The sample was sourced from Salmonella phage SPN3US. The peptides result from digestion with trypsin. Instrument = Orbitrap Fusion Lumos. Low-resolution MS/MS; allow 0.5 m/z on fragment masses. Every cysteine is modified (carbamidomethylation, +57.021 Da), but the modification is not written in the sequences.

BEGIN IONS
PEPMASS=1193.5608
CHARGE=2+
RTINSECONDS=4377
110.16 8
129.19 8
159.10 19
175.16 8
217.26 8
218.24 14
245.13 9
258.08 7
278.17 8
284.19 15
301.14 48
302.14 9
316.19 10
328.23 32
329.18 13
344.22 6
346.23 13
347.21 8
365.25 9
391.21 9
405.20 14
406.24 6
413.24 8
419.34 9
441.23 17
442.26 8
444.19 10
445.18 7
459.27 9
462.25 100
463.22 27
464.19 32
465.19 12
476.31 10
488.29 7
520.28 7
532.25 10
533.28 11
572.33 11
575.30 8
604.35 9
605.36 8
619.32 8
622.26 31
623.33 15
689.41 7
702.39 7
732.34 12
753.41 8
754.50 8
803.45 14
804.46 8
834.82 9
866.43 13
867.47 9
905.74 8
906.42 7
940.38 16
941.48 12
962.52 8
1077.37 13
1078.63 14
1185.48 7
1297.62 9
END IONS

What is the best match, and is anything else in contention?
WNYLAAWGYALHHNNNDQAK (prob. 0.99)

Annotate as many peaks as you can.
- 110.16: immonium H
- 129.19: y1-H2O
- 218.24: y2
- 284.19: b2-NH3
- 301.14: b2
- 328.23: y3-H2O
- 346.23: y3
- 444.19: y4-NH3
- 464.19: b3
- 465.19: b3 13C
- 575.30: y5
- 622.26: y11-H2O²⁺
- 689.41: y6
- 702.39: b6-NH3
- 803.45: y7
- 804.46: y7 13C
- 905.74: y16²⁺ or b7
- 906.42: b15²⁺
- 940.38: y8
- 941.48: y8 13C
- 962.52: b8
- 1077.37: y9

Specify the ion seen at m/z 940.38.
Identity of m/z 940.38: y8 - the last 8 residues (HNNNDQAK), charge 1+.

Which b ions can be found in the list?
b2, b3, b8 and b15.

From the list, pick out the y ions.
y2, y3, y5, y6, y7, y8 and y9.

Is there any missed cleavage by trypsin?
None were missed.